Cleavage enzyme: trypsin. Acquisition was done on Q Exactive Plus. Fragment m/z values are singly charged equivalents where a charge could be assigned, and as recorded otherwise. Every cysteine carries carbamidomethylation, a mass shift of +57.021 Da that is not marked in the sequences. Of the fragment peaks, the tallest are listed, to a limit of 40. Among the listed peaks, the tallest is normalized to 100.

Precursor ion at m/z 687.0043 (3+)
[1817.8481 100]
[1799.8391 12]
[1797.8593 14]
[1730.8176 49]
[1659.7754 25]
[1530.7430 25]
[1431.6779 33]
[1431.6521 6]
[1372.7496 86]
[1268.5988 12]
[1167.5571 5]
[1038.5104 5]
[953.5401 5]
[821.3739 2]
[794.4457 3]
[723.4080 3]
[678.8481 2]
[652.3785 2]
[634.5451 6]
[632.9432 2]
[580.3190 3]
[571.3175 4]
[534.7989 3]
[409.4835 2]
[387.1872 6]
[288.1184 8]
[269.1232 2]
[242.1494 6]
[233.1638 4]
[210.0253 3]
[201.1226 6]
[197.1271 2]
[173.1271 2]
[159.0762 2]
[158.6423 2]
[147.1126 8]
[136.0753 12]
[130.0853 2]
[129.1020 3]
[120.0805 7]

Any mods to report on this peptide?
None.

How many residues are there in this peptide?
Residues: 19.

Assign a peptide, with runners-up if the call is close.
1. GAISAEVYTEEDAASYVRK - 99%

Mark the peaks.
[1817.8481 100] y16
[1799.8391 12] y16-H2O
[1797.8593 14] unknown
[1730.8176 49] y15
[1659.7754 25] y14
[1530.7430 25] y13
[1431.6779 33] y12
[1431.6521 6] unknown
[1372.7496 86] unknown
[1268.5988 12] y11
[1167.5571 5] y10
[1038.5104 5] y9
[953.5401 5] unknown
[821.3739 2] unknown
[794.4457 3] y7
[723.4080 3] y6
[678.8481 2] unknown
[652.3785 2] y5
[634.5451 6] unknown
[632.9432 2] unknown
[580.3190 3] unknown
[571.3175 4] unknown
[534.7989 3] unknown
[409.4835 2] unknown
[387.1872 6] int(SAEV)
[288.1184 8] int(SAE)
[269.1232 2] unknown
[242.1494 6] b3
[233.1638 4] unknown
[210.0253 3] unknown
[201.1226 6] int(IS)
[197.1271 2] unknown
[173.1271 2] int(IS-CO)
[159.0762 2] int(SA)
[158.6423 2] unknown
[147.1126 8] y1
[136.0753 12] immonium Y
[130.0853 2] y1-NH3
[129.1020 3] y1-H2O
[120.0805 7] unknown

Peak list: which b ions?
b3.